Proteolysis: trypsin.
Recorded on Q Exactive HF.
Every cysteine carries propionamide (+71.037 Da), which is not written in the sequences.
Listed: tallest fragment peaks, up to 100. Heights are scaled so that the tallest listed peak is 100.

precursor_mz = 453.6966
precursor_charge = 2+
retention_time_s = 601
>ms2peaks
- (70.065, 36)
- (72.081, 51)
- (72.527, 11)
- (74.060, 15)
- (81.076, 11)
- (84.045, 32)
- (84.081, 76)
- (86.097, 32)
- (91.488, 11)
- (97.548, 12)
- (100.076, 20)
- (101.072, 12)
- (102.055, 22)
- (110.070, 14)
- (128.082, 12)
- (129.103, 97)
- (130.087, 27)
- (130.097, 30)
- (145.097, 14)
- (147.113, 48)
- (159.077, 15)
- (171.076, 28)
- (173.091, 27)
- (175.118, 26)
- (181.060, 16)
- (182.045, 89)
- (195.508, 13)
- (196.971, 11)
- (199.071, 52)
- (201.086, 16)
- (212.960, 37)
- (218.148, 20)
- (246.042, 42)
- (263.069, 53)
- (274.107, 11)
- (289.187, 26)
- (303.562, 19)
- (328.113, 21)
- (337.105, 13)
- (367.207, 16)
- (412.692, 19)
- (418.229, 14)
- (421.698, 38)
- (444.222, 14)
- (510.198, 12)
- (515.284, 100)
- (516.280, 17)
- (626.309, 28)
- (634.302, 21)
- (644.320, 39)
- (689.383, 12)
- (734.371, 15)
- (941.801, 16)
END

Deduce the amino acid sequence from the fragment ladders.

Charge 2+ and m/z 453.6966 put the neutral mass of the precursor at 905.379 Da.

y ions read from the C-terminal end; the starting point is water plus a proton (19.018):
y1 147.113: +128.095 = K
y2 218.148: +71.035 = A
y3 289.187: +71.039 = A
y4 418.229: +129.042 = E
y5 515.284: +97.055 = P
y6 644.320: +129.036 = E
From the last y ion up to MH+: 262.07 = perhaps D + M(+15.99), or M + M (order unknown)

These steps get as far as <gap 262.07>EPEAAK, leaving the gaps open.

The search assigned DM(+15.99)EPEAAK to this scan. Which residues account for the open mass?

DM(+15.99) weighs 262.062, for the gap of 262.07.
Total: 905.380 Da calculated, 905.379 Da from the precursor.

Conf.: 0.99
Peak labels: 70.065 (P immonium), 84.045 (E-H2O immonium), 84.081 (K-NH3 immonium), 102.055 (E immonium), 129.103 (y1-H2O), 130.087 (y1-NH3), 147.113 (y1), 199.071 (b2-CH4SO), 218.148 (y2), 263.069 (b2), 289.187 (y3), 328.113 (b3-CH4SO), 418.229 (y4), 421.698 (p-CH4SO++), 515.284 (y5), 626.309 (y6-H2O), 644.320 (y6)